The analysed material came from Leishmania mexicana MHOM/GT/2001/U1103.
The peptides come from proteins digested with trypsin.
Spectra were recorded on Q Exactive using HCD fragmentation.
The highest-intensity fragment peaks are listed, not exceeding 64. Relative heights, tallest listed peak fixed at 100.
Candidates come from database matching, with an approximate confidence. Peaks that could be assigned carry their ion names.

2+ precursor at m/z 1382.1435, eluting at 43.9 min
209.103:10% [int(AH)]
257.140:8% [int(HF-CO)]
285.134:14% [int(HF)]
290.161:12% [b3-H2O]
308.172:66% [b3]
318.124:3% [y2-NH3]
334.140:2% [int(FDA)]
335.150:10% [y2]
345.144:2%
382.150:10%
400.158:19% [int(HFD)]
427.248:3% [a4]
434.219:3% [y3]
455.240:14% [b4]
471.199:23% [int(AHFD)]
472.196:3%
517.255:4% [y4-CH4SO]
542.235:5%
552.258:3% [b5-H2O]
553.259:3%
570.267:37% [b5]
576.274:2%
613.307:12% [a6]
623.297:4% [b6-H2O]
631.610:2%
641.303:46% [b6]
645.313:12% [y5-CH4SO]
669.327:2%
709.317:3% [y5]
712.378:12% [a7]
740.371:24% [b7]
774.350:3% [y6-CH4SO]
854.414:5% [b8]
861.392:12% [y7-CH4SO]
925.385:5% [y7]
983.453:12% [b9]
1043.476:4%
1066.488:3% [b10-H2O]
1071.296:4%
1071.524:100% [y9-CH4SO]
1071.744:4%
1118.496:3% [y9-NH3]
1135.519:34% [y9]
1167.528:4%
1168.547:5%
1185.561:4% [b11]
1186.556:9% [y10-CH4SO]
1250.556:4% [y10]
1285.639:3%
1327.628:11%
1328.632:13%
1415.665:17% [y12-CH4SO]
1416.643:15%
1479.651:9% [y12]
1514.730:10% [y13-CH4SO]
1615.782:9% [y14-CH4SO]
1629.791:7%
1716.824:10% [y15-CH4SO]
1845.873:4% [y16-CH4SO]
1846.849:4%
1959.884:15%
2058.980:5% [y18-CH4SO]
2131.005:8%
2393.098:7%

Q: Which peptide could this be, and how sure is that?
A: VAHFDAVNETTVTQDPISEQM(ox)VC(cam)R (almost certain, 99%)

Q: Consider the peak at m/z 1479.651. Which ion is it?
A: The identity of the m/z 1479.651 peak is y12: the last 12 residues (TQDPISEQMVCR), charge 1+.

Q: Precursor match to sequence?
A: The mass error is +3.1 ppm, as the calculated m/z is 1382.1393.